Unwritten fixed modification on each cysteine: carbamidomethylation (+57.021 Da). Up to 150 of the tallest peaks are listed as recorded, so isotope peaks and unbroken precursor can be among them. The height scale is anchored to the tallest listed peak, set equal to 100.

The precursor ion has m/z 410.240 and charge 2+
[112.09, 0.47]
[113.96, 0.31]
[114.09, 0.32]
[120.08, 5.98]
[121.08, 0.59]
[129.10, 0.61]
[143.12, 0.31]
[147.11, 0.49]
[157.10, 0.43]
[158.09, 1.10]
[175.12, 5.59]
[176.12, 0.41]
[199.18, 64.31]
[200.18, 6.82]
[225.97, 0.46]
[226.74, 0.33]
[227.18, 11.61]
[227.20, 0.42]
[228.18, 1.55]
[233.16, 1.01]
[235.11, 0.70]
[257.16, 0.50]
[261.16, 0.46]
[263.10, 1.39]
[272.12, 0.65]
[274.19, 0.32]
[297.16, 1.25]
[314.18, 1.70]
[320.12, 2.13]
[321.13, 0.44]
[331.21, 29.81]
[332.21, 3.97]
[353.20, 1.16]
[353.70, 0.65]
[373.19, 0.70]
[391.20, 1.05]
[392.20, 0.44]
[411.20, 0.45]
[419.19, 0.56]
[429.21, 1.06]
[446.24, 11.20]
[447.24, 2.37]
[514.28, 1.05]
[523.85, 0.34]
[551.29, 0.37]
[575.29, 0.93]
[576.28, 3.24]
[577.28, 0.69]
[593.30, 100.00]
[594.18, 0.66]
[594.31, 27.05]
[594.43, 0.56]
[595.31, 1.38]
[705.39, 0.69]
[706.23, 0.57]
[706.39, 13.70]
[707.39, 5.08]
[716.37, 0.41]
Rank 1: LIFDGVR
Match probability: 0.65
Alternatives: LLFDGVR [0.30]
The sequence fits with Ile and with Leu.
Peak labels (best match):
y5 593.30
a2 199.18
y3 331.21
y5 M+1 594.31
y6 706.39
b2 227.18
y4 446.24
a2 M+1 200.18
imm(F) 120.08
y1 175.12
y6 M+1 707.39
y3 M+1 332.21
y5-NH3 576.28
y4 M+1 447.24
internal FDG 320.12
y3-NH3 314.18
b2 M+1 228.18
internal FD 263.10
y5 M+2 595.31
y5++ 297.16
y1-NH3 158.09
y4-NH3 429.21
internal IF-CO 233.16
y5-H2O 575.29
internal FD-CO 235.11
y5-NH3 M+1 577.28
internal DGV 272.12
internal GV-CO 129.10
imm(F) M+1 121.08
internal FDGV 419.19
y2-NH3 257.16
imm(R-NH3) 112.09
internal IF 261.16
internal FDG M+1 321.13
internal GV 157.10
y1 M+1 176.12
y2 274.19

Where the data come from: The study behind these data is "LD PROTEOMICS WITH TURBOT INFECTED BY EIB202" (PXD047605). The origin of the sample is Scophthalmus maximus. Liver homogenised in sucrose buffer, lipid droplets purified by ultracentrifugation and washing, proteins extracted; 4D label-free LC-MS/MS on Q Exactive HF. Experimental condition: material: liver lipid droplets; time: 48 hours post-injection; treatment: PBS injection (control). Digestion: trypsin. Fragmentation was carried out by HCD, with Q Exactive HF as the instrument.